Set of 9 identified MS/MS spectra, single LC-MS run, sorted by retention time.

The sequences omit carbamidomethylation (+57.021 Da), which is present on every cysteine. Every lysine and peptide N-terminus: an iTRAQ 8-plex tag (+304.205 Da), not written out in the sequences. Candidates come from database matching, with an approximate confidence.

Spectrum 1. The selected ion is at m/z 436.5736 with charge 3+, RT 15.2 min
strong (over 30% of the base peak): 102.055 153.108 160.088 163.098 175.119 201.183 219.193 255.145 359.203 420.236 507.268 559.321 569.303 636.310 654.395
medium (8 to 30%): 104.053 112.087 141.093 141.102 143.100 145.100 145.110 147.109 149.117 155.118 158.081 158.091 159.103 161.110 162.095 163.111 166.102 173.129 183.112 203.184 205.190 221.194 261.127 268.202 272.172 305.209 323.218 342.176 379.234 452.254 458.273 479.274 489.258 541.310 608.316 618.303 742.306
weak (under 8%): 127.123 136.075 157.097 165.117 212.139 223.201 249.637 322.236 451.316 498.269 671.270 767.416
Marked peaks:
m/z 175.119: y1+
m/z 272.172: y2+
m/z 359.203: y3+
m/z 458.273: y4+
m/z 559.321: y5+
m/z 420.236: b1+
m/z 507.268: b2+
m/z 636.310: b3+
m/z 158.091: y1-NH3+
m/z 255.145: y2-NH3+
m/z 342.176: y3-NH3+
m/z 541.310: y5-H2O+
m/z 654.395: y6-H2O+
m/z 489.258: b2-H2O+
m/z 618.303: b3-H2O+
m/z 479.274: a2+
m/z 608.316: a3+
m/z 102.055: E immonium
m/z 112.087: R-NH3 immonium
Likeliest peptide: DSEITVSPR 0.99

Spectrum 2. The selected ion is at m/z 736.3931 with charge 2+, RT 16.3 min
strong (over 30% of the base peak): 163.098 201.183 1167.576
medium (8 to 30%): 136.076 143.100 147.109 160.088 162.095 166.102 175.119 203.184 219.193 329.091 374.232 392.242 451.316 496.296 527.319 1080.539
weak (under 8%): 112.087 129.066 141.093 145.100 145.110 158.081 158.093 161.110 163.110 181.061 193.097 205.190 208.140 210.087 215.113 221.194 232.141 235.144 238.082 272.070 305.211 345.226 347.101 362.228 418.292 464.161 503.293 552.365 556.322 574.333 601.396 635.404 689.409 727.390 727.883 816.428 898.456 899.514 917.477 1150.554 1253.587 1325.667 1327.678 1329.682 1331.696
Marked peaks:
m/z 175.119: y1+
m/z 232.141: y2+
m/z 345.226: y3+
m/z 574.333: y5+
m/z 816.428: y7+
m/z 917.477: y8+
m/z 1080.539: y9+
m/z 392.242: b1+
m/z 898.456: b5+
m/z 158.093: y1-NH3+
m/z 215.113: y2-NH3+
m/z 556.322: y5-H2O+
m/z 527.319: a2+
m/z 727.390: precursor-H2O++
m/z 727.883: precursor-NH3++
m/z 112.087: R-NH3 immonium
m/z 136.076: Y immonium
m/z 305.211: intact tag
Likeliest peptide: SYTNQTQIGR 0.99

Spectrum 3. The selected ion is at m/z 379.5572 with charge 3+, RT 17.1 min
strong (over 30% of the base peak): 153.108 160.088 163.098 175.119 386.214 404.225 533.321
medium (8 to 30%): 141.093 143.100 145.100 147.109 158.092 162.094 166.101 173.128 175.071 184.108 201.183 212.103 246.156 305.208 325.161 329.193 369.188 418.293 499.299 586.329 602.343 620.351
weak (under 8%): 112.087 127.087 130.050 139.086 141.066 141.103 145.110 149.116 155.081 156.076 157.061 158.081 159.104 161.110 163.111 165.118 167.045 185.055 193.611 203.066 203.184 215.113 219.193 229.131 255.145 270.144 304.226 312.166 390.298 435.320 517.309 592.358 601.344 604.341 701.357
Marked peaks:
m/z 175.119: y1+
m/z 246.156: y2+
m/z 404.225: y4+
m/z 517.309: y5+
m/z 604.341: y6+
m/z 418.293: b1+
m/z 533.321: b2+
m/z 620.351: b3+
m/z 158.092: y1-NH3+
m/z 229.131: y2-NH3+
m/z 329.193: y3-H2O+
m/z 386.214: y4-H2O+
m/z 193.611: y4-H2O++
m/z 499.299: y5-H2O+
m/z 586.329: y6-H2O+
m/z 701.357: y7-H2O+
m/z 602.343: b3-H2O+
m/z 390.298: a1+
m/z 592.358: a3+
m/z 175.071: internal DS-CO
m/z 185.055: internal DS-H2O
m/z 203.066: internal DS
m/z 112.087: R-NH3 immonium
Likeliest peptide: IDSLGTAR 0.99

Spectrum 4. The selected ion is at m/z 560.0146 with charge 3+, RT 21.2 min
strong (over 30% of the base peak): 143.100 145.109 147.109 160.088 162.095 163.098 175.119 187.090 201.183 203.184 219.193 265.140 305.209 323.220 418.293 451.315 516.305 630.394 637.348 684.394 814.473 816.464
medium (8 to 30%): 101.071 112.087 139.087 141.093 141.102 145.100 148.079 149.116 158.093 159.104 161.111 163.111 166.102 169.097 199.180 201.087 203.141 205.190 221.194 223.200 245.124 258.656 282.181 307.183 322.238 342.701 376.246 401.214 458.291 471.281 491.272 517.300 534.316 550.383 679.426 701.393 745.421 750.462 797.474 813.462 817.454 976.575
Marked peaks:
m/z 451.315: y1+
m/z 550.383: y2+
m/z 679.426: y3+
m/z 750.462: y4+
m/z 534.316: b2+
m/z 516.305: b2-H2O+
m/z 684.394: b4-H2O+
m/z 797.474: b5-H2O+
m/z 101.071: Q immonium
m/z 305.209: intact tag
Likeliest peptide: TQPALIAEVK 0.90

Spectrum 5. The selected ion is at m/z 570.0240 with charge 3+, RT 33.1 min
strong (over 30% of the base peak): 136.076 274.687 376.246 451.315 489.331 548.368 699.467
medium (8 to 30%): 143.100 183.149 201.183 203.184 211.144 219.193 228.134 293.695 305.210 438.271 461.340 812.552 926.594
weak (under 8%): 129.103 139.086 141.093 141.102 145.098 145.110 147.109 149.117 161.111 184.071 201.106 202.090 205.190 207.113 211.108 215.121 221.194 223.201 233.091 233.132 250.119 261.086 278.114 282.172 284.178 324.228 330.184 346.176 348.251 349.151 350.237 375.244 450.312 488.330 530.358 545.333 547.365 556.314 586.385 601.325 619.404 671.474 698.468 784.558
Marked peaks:
m/z 451.315: y1+
m/z 548.368: y2+
m/z 274.687: y2++
m/z 619.404: y3+
m/z 376.246: b1+
m/z 489.331: b2+
m/z 586.385: b3+
m/z 699.467: b4+
m/z 812.552: b5+
m/z 926.594: b6+
m/z 530.358: y2-H2O+
m/z 348.251: a1+
m/z 461.340: a2+
m/z 671.474: a4+
m/z 784.558: a5+
m/z 183.149: internal IP-CO
m/z 211.144: internal IP
m/z 228.134: internal LN
m/z 250.119: internal NY-CO
m/z 278.114: internal NY
m/z 324.228: internal IPL
m/z 349.151: internal NYA
m/z 438.271: internal PLLN
m/z 136.076: Y immonium
m/z 305.210: intact tag
Likeliest peptide: AIPLLNYAPK 0.99

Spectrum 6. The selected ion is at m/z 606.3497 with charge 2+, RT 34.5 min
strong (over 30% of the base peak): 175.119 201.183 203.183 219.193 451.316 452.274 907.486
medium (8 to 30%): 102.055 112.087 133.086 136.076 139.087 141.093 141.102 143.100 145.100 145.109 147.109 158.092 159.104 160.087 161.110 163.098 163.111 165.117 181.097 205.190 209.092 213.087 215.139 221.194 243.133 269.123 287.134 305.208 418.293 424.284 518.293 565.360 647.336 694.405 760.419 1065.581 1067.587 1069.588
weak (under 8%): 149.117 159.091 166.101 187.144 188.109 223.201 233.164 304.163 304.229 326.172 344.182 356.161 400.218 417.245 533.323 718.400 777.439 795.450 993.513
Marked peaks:
m/z 175.119: y1+
m/z 304.163: y2+
m/z 417.245: y3+
m/z 518.293: y4+
m/z 647.336: y5+
m/z 760.419: y6+
m/z 452.274: b1+
m/z 565.360: b2+
m/z 694.405: b3+
m/z 795.450: b4+
m/z 158.092: y1-NH3+
m/z 287.134: y2-NH3+
m/z 400.218: y3-NH3+
m/z 777.439: b4-H2O+
m/z 424.284: a1+
m/z 326.172: internal LET-H2O
m/z 344.182: internal LET
m/z 102.055: E immonium
m/z 112.087: R-NH3 immonium
Likeliest peptide: FLETLER 0.99

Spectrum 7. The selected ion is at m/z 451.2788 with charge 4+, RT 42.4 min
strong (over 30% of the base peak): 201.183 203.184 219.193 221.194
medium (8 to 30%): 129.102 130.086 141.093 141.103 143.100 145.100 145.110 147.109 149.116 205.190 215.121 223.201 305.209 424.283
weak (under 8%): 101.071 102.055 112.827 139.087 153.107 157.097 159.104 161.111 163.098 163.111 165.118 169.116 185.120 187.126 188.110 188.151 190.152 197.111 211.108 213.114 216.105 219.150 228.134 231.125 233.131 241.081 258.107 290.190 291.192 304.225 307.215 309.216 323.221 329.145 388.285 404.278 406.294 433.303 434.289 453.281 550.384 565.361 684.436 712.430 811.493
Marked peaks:
m/z 550.384: y2+
m/z 565.361: b2+
m/z 712.430: b3+
m/z 811.493: b4+
m/z 434.289: y1-NH3+
m/z 424.283: a1+
m/z 684.436: a3+
m/z 101.071: Q immonium
m/z 102.055: E immonium
Likeliest peptide: FLFVQEAIVK 0.90

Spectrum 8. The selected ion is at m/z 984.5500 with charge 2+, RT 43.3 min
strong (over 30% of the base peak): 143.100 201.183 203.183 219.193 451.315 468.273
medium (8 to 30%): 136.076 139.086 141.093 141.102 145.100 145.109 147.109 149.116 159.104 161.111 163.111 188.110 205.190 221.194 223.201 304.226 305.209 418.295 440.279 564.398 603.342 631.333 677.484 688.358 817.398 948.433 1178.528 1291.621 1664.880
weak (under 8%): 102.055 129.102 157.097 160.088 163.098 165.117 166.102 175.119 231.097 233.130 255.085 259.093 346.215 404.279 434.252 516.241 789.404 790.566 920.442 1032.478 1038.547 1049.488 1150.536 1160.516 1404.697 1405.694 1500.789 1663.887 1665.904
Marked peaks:
m/z 451.315: y1+
m/z 564.398: y2+
m/z 677.484: y3+
m/z 790.566: y4+
m/z 468.273: b1+
m/z 631.333: b2+
m/z 688.358: b3+
m/z 817.398: b4+
m/z 948.433: b5+
m/z 1049.488: b6+
m/z 1178.528: b7+
m/z 1291.621: b8+
m/z 1404.697: b9+
m/z 1160.516: b7-H2O+
m/z 440.279: a1+
m/z 603.342: a2+
m/z 789.404: a4+
m/z 920.442: a5+
m/z 1150.536: a7+
m/z 102.055: E immonium
m/z 136.076: Y immonium
m/z 305.209: intact tag
m/z 1405.694: b9+ isotope
Likeliest peptide: YYGEMTELLLK 0.99

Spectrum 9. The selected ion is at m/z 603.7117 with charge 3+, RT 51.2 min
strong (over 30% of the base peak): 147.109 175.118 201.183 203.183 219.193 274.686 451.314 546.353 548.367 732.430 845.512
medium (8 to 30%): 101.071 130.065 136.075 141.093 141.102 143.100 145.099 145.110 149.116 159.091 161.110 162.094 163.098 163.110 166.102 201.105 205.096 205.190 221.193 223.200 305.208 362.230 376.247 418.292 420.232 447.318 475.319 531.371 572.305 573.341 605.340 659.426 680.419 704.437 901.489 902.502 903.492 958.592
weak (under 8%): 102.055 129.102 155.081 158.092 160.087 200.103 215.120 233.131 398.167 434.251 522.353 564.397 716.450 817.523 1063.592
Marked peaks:
m/z 451.314: y1+
m/z 548.367: y2+
m/z 274.686: y2++
m/z 362.230: b1+
m/z 475.319: b2+
m/z 546.353: b3+
m/z 732.430: b4+
m/z 845.512: b5+
m/z 958.592: b6+
m/z 447.318: a2+
m/z 704.437: a4+
m/z 817.523: a5+
m/z 159.091: W immonium
m/z 305.208: intact tag
Likeliest peptide: GLAWLIFGVPK 0.99

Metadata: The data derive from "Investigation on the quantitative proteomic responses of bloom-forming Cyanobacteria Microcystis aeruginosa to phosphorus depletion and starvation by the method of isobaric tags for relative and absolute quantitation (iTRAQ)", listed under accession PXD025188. The sample material stems from Microcystis aeruginosa. Experimental condition: strain: FACHB-905; material: cells; medium: BG-11 with varied phosphorus; time: 7 days; mixed conditions: phosphorus 5.4 mg/L (2 replicates), 0.054 mg/L (3 replicates), 0 mg/L (3 replicates); fraction: SCX fraction 5. Peptides were generated by digestion with trypsin. Tandem mass spectra were obtained on Q Exactive HF by means of HCD fragmentation.